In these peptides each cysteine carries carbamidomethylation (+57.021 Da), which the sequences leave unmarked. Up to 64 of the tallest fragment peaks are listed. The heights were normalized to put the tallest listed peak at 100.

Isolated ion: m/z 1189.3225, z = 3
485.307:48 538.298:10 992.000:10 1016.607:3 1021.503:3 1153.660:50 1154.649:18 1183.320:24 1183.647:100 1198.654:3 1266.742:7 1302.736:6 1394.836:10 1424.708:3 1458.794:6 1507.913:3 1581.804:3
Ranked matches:
1. QVGDHLAELGQLATTPEANIIKLPNISASVPQLK [0.60]
Observed mass: 3564.946 Da
Assigned peaks: {"precursor-NH3+++": 1183.647, "y11": 1153.660, "y4": 485.307, "precursor-H2O+++": 1183.320, "y13": 1394.836, "y12": 1266.742, "b20-NH3++": 1021.503, "y14": 1507.913, "b23-NH3++": 1198.654, "y19++": 1016.607}

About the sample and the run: Sample origin: Pseudomonas putida KT2440. Sample details: strain: PaW85 (KT2440 isogenic); material: whole cells; genotype: rluA deletion; medium: M9 glucose + casamino acids; time: mid-log phase. Proteins were proteolysed with trypsin. Analysis was carried out on LTQ Orbitrap XL.